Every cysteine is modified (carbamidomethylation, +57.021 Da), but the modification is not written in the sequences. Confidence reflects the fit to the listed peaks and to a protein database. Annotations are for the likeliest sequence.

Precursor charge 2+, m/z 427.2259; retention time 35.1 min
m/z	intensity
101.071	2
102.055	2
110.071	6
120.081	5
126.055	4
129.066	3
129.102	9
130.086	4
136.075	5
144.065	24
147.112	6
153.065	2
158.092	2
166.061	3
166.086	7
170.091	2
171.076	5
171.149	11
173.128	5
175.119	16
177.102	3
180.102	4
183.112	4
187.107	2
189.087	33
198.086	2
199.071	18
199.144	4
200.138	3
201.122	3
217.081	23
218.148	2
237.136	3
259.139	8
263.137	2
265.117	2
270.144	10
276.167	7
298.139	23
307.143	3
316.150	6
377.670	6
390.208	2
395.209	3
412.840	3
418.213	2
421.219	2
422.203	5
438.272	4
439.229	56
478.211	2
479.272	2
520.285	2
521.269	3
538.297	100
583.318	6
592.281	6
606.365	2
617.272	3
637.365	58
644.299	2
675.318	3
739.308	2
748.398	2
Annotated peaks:
- y1+ +R, 175.119
- y2+ +T, 276.167
- y3+ +Y, 439.229
- y4+ +V, 538.297
- y5+ +V, 637.365
- b2+ +DT, 217.081
- b3+ +V, 316.150
- y1-NH3+, 158.092
- y2-NH3+, 259.139
- y3-H2O+, 421.219
- y3-NH3+, 422.203
- y4-H2O+, 520.285
- y4-NH3+, 521.269
- b2-H2O+, 199.071
- b3-H2O+, 298.139
- a2+, 189.087
- internal-VV-CO, 171.149
- internal-TV-CO, 173.128
- internal-TV-H2O, 183.112
- internal-VV, 199.144
- internal-TV, 201.122
- internal-VY, 263.137
- internal-YT, 265.117
- immonium Y, 136.075
Peptide call: DTVVYTR
How sure: high
Close rivals: none
Modifications: none
Monoisotopic mass: 852.4341 Da
Error: +3.6 ppm
Explained intensity: 71%
Backbone bonds with an ion: 5 of 6
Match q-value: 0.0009
Protein's organism: Mus musculus
Stretches of unproven order: D1-T2

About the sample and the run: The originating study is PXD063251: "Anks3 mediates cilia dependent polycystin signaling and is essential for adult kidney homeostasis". In terms of species, the sample is from Mus musculus. Experimental condition: strain: Pkd1 flox/flox; Pax8rtTA; TetOCre; material: primary kidney cell culture; extract: anti-Anks3 immunoprecipitate, 75 kDa gel band. The proteins had been digested by trypsin. Measured on Q Exactive Plus.